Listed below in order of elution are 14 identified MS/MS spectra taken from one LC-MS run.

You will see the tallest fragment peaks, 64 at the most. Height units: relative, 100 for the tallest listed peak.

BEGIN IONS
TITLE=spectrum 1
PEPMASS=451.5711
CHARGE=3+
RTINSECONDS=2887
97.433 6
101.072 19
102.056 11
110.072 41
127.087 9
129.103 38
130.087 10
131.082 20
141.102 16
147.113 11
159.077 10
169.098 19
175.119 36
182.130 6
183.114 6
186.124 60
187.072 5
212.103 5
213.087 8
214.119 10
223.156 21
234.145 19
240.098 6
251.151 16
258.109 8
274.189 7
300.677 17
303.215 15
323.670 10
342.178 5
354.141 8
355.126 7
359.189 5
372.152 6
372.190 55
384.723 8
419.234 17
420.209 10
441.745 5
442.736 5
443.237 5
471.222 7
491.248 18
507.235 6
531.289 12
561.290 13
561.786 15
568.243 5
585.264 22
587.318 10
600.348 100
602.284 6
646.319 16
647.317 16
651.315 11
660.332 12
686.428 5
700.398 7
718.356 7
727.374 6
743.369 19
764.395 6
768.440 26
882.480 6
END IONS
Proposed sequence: NVQENPAPAEKR, probability 0.99
Fragment annotation: {"175.12": "y1", "303.22": "y2", "600.35": "y5", "300.68": "y5²⁺", "768.44": "y7", "384.72": "y7²⁺", "882.48": "y8", "441.75": "y8²⁺", "214.12": "b2", "342.18": "b3", "471.22": "b4", "585.26": "b5", "561.29": "y10-H2O²⁺", "561.79": "y10-NH3²⁺", "568.24": "b5-NH3", "186.12": "a2", "354.14": "int QEN-H2O", "372.15": "int QEN", "101.07": "Imm-Q", "102.06": "Imm-E"}

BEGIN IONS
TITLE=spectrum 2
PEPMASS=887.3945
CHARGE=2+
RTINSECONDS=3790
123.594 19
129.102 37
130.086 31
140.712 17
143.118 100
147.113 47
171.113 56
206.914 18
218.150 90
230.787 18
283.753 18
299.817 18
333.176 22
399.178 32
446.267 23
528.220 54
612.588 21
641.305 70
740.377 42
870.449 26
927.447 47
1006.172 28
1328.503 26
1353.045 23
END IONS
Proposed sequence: AVESTDEDHQTDLDAK, probability 0.90
Fragment annotation: {"147.11": "y1", "218.15": "y2", "333.18": "y3", "446.27": "y4", "927.45": "y8", "171.11": "b2", "129.10": "y1-H2O", "130.09": "y1-NH3", "143.12": "a2"}

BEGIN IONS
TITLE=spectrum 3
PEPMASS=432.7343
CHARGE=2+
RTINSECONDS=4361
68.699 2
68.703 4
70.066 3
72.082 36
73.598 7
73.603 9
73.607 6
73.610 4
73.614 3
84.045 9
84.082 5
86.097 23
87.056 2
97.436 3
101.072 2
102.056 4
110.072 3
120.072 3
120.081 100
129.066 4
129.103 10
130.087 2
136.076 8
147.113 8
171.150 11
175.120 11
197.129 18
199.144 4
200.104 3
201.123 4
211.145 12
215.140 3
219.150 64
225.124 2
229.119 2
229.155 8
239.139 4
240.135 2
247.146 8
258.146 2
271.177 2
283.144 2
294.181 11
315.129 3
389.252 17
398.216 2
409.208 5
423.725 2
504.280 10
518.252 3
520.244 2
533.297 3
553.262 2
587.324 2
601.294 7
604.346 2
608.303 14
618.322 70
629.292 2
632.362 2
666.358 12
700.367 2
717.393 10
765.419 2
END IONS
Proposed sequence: FVNDTLR, probability 0.99
Fragment annotation: {"175.12": "y1", "389.25": "y3", "504.28": "y4", "618.32": "y5", "717.39": "y6", "247.15": "b2", "271.18": "y2-NH3", "601.29": "y5-NH3", "700.37": "y6-NH3", "219.15": "a2", "423.73": "parent-H2O²⁺", "197.13": "int TL-H2O", "215.14": "int TL", "72.08": "Imm-V", "86.10": "Imm-L/I", "87.06": "Imm-N", "120.08": "Imm-F"}

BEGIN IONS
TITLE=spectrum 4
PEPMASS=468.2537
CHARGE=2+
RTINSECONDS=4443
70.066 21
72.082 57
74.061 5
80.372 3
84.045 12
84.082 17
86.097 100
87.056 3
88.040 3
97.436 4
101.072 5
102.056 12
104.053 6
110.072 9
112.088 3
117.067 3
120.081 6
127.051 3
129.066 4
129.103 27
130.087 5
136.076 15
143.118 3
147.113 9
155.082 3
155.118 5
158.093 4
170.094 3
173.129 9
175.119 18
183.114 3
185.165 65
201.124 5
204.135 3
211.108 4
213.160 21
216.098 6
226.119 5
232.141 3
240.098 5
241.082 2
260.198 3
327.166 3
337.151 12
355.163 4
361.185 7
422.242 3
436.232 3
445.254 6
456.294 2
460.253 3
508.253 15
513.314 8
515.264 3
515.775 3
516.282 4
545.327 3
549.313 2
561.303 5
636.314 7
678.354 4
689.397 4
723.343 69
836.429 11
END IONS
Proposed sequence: VLSQFGER, probability 0.99
Fragment annotation: {"175.12": "y1", "361.19": "y3", "508.25": "y4", "636.31": "y5", "723.34": "y6", "836.43": "y7", "213.16": "b2", "158.09": "y1-NH3", "185.17": "a2", "173.13": "int LS-CO", "183.11": "int LS-H2O", "201.12": "int LS", "216.10": "int SQ", "72.08": "Imm-V", "84.05": "Imm-E-H2O", "86.10": "Imm-L/I", "101.07": "Imm-Q", "102.06": "Imm-E", "112.09": "Imm-R-NH3", "120.08": "Imm-F"}

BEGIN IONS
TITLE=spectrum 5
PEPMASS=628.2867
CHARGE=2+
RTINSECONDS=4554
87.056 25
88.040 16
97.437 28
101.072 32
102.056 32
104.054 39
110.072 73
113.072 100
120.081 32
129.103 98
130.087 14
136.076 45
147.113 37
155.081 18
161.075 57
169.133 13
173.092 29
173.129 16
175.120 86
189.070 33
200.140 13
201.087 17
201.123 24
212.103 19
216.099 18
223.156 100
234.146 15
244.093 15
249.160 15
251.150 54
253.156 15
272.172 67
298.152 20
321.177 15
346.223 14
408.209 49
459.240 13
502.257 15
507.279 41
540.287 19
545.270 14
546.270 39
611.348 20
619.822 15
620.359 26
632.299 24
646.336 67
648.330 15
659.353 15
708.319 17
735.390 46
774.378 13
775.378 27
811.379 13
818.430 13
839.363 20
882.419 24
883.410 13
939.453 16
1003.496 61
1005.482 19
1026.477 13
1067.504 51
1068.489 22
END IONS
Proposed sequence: GMGGAM(+15.99)DLVSSSK, probability 0.99
Fragment annotation: {"147.11": "y1", "234.15": "y2", "321.18": "y3", "408.21": "y4", "507.28": "y5", "620.36": "y6", "735.39": "y7", "882.42": "y8", "1067.50": "y11", "189.07": "b2", "129.10": "y1-H2O", "130.09": "y1-NH3", "818.43": "y8-CH4SO", "161.08": "a2", "88.04": "Imm-D", "104.05": "Imm-M"}

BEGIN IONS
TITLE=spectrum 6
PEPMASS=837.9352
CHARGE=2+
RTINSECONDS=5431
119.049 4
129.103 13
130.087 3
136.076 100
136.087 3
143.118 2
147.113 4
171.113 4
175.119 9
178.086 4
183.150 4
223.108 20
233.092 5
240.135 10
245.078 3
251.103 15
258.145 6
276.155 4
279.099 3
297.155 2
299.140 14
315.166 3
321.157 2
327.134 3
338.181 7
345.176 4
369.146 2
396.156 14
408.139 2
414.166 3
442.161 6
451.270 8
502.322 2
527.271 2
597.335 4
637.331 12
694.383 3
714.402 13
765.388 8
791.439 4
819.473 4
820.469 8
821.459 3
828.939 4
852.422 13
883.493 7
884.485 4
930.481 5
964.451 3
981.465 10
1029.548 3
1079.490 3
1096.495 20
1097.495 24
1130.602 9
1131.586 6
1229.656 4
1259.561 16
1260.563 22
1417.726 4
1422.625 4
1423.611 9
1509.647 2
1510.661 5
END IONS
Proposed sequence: EKGMVTVTDPDLIEK, probability 0.99
Fragment annotation: {"147.11": "y1", "276.16": "y2", "502.32": "y4", "714.40": "y6", "930.48": "y8", "1029.55": "y9", "1130.60": "y10", "1229.66": "y11", "1417.73": "y13", "258.15": "b2", "315.17": "b3", "129.10": "y1-H2O", "130.09": "y1-NH3", "240.14": "b2-H2O", "297.16": "b3-H2O", "527.27": "b5-H2O", "828.94": "parent-H2O²⁺"}
Apparently also in the isolation window: YSYYDESQGEIYR (2+), giving y1 175.12, b2 251.10, y2 338.18, b3 414.17, y3 451.27, y5 637.33, y6 765.39, y7 852.42, y8 981.47, y9 1096.50, y10 1259.56, y11 1422.63, y12 1509.65

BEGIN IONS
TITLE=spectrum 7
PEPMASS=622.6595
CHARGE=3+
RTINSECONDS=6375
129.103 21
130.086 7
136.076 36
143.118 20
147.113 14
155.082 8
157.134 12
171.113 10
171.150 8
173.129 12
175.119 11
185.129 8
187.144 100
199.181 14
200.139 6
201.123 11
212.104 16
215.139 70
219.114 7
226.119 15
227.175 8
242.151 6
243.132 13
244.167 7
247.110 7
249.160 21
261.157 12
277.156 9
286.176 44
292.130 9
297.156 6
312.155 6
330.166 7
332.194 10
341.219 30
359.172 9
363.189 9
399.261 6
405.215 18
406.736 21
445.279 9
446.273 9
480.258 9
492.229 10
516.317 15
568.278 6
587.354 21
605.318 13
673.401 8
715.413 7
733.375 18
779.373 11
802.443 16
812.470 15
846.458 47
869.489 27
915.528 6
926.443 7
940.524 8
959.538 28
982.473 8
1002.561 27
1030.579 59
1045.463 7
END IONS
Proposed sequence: LYQYPNFAGPQAALANK, probability 0.99
Fragment annotation: {"147.11": "y1", "261.16": "y2", "332.19": "y3", "445.28": "y4", "516.32": "y5", "587.35": "y6", "715.41": "y7", "812.47": "y8", "406.74": "y8²⁺", "869.49": "y9", "940.52": "y10", "277.16": "b2", "405.22": "b3", "568.28": "b4", "779.37": "b6", "926.44": "b7", "129.10": "y1-H2O", "130.09": "y1-NH3", "249.16": "a2", "226.12": "int AGP", "297.16": "int PQA", "359.17": "int PNF", "136.08": "Imm-Y"}

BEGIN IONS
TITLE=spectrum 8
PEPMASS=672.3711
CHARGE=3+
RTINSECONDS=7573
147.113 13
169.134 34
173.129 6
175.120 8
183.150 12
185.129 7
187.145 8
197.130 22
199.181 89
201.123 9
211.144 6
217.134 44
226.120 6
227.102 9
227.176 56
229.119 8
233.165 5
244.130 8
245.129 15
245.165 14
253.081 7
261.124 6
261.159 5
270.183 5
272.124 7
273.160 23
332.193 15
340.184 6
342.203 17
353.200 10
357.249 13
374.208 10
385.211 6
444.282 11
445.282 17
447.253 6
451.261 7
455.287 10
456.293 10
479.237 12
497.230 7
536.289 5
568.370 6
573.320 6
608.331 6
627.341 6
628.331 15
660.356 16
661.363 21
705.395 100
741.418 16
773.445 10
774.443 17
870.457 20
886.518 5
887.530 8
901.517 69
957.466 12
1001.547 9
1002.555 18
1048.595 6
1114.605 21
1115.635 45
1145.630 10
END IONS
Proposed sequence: DKDGVLIEPFPVPYLGQK, probability 0.99
Fragment annotation: {"147.11": "y1", "332.19": "y3", "445.28": "y4", "705.40": "y6", "353.20": "y6²⁺", "901.52": "y8", "451.26": "y8²⁺", "1145.63": "y10", "573.32": "y10²⁺", "244.13": "b2", "628.33": "b6", "741.42": "b7", "870.46": "b8", "226.12": "b2-H2O", "227.10": "b2-NH3", "270.18": "int GVL", "272.12": "int DGV", "374.21": "int PYL", "385.21": "int DGVL", "455.29": "int VLIE"}

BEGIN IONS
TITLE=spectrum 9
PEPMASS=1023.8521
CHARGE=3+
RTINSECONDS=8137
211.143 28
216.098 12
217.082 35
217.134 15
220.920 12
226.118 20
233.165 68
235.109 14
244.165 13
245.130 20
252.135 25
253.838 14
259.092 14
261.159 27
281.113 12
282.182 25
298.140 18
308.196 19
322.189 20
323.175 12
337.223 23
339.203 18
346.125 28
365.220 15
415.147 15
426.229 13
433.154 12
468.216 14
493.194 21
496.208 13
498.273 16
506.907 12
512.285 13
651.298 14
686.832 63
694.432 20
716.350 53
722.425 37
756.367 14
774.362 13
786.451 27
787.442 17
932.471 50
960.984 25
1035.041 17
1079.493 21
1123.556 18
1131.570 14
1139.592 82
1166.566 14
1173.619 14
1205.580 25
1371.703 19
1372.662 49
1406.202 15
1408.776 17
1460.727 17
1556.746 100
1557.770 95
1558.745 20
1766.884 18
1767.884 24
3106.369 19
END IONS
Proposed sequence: IFSEESVPLFGPPLPSPPVFTDHQEFR, probability 0.90
Fragment annotation: {"322.19": "y2", "226.12": "y3²⁺", "716.35": "y5", "1079.49": "y8", "1372.66": "y11", "686.83": "y11²⁺", "1556.75": "y13", "1766.88": "y15", "932.47": "y16²⁺", "960.98": "y17²⁺", "1139.59": "y20²⁺", "261.16": "b2", "774.36": "b7-H2O", "1131.57": "b10-H2O", "233.17": "a2", "252.14": "int GPP", "308.20": "int PPL", "346.13": "int SEE", "365.22": "int GPPL", "433.15": "int SEES", "493.19": "int FSEE", "512.29": "int PLFGP", "1767.88": "y15+i"}

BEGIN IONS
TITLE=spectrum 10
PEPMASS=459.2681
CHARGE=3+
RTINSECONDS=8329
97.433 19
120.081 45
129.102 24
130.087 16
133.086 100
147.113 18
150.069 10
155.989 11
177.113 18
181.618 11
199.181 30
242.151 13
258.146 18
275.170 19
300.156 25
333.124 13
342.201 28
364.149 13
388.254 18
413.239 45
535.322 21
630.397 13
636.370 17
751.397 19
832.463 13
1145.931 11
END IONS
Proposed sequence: LLDAIVDTFLQK, probability 0.99
Fragment annotation: {"147.11": "y1", "275.17": "y2", "388.25": "y3", "535.32": "y4", "636.37": "y5", "751.40": "y6", "342.20": "b3", "413.24": "b4", "129.10": "y1-H2O", "130.09": "y1-NH3", "258.15": "y2-NH3", "199.18": "a2", "242.15": "int LQ", "300.16": "int LDA", "364.15": "int DTF", "120.08": "Imm-F"}

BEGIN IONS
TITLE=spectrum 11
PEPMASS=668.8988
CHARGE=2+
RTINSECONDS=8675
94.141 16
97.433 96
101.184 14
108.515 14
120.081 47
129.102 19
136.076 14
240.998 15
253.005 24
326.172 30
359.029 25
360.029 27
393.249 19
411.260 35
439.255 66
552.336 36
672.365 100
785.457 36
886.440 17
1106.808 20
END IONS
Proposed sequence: (-17.03)-QLTLLIPETAVR, probability 0.90
Fragment annotation: {"672.37": "y6", "785.46": "y7", "326.17": "b3", "439.26": "b4", "552.34": "b5", "411.26": "a4"}

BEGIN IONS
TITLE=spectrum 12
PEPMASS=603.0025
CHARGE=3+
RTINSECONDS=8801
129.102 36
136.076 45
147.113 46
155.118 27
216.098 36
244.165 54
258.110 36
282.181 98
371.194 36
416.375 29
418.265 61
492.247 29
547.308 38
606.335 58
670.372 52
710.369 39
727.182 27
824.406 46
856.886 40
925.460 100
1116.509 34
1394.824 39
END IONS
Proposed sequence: VSIIQELVTNYEASLK, probability 0.90
Fragment annotation: {"147.11": "y1", "418.27": "y4", "547.31": "y5", "710.37": "y6", "824.41": "y7", "925.46": "y8", "670.37": "b6", "129.10": "y1-H2O", "282.18": "b3-H2O", "216.10": "int TN", "258.11": "int QE", "371.19": "int IQE", "136.08": "Imm-Y"}

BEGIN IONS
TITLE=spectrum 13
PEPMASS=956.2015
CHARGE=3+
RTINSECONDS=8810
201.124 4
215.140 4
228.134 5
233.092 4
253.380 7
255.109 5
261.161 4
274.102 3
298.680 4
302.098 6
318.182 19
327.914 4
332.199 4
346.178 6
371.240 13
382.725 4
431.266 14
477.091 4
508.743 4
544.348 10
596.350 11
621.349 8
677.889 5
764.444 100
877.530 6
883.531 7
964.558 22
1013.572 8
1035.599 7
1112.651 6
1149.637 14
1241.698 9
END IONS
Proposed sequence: AVFLLQNNLVELYSLNASLPAPQPVR, probability 0.99
Fragment annotation: {"371.24": "y3", "596.35": "y5", "298.68": "y5²⁺", "764.44": "y7", "382.73": "y7²⁺", "877.53": "y8", "964.56": "y9", "1035.60": "y10", "1149.64": "y11", "318.18": "b3", "431.27": "b4", "544.35": "b5", "1013.57": "b9", "1112.65": "b10", "1241.70": "b11", "201.12": "int SL", "228.13": "int NL", "261.16": "int FL"}

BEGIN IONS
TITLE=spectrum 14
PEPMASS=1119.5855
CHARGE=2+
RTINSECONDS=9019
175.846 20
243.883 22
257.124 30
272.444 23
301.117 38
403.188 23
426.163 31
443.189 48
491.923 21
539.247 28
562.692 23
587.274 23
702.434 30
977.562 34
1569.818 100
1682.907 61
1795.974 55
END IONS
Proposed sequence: DANAALLSNYEVFQLLTDLK, probability 0.90
Fragment annotation: {"702.43": "y6", "977.56": "y8", "1569.82": "y13", "1682.91": "y14", "1795.97": "y15", "301.12": "b3", "443.19": "b5", "426.16": "b5-NH3", "539.25": "b6-NH3", "257.12": "int ANA"}

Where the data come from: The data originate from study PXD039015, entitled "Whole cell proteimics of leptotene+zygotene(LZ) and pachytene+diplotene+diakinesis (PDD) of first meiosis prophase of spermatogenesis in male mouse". Organism of origin: Mus musculus. The peptides come from proteins digested with trypsin. The instrument was Q Exactive Plus, and the fragmentation method was HCD.